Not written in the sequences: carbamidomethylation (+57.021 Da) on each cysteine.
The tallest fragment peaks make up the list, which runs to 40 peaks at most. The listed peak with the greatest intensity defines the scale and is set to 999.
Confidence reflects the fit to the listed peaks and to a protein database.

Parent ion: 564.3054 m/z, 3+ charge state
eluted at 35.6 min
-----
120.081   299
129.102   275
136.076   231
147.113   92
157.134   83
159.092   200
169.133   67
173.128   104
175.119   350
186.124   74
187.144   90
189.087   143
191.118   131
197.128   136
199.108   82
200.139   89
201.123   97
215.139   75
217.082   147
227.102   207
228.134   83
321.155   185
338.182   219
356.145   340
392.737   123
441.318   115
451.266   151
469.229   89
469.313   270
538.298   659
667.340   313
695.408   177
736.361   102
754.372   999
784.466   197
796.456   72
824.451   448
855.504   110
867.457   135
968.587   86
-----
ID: KINLPEEISESIYR
Assignment confidence: very strong, 99%
Calculated mass: 1689.8938 Da | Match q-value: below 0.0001 | Neutral mass: 1689.894 Da | Order taken from the database: K1-L4, P5-E6
Peak labels: 175.12 = y1, 338.18 = y2, 451.27 = y3, 538.30 = y4, 667.34 = y5, 754.37 = y6, 867.46 = y7, 469.31 = b4, 695.41 = b6, 824.45 = b7, 321.16 = y2-NH3, 736.36 = y6-H2O, 441.32 = a4, 796.46 = a7, 173.13 = int(IS-CO), 189.09 = int(SE-CO), 199.11 = int(PE-CO), 200.14 = int(IN-CO), 201.12 = int(IS), 217.08 = int(SE), 227.10 = int(PE), 228.13 = int(IN), 356.15 = int(PEE), 469.23 = int(LPEE), 136.08 = immonium Y

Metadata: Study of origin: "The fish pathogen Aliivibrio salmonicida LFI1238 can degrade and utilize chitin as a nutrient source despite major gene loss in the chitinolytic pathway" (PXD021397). The sample originates from Aliivibrio salmonicida LFI1238. The protease here was trypsin. Fragmentation was carried out by HCD, with Q Exactive as the instrument.